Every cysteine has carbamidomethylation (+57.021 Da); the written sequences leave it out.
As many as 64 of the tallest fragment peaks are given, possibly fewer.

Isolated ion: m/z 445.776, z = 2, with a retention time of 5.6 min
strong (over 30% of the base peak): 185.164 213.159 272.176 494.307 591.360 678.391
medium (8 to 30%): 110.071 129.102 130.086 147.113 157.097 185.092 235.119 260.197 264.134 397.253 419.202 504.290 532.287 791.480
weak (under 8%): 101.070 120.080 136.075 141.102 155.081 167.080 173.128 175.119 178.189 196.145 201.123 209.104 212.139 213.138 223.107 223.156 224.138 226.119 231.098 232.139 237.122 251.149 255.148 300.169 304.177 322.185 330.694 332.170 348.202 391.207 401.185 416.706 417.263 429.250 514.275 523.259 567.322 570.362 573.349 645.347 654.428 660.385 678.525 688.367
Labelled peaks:
* 110.07 = H immonium
* 129.10 = y1-H2O
* 130.09 = y1-NH3
* 147.11 = y1
* 157.10 = int. SP-CO
* 167.08 = int. SP-H2O
* 173.13 = int. LS-CO
* 185.09 = int. SP
* 185.16 = a2
* 201.12 = int. LS
* 213.16 = b2
* 223.16 = int. HI-CO
* 235.12 = int. PH
* 251.15 = int. HI
* 260.20 = y2
* 330.69 = y6-H2O^2+
* 332.17 = int. PPH
* 348.20 = int. PHI
* 397.25 = y3
* 419.20 = int. SPPH
* 591.36 = y5
* 660.39 = y6-H2O
* 678.39 = y6
* 791.48 = y7
Leading candidate: VLSPPHIK
Confidence: 99%
Modified residues: none

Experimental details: Proteolysis was carried out with trypsin. Acquired on Orbitrap Fusion Lumos.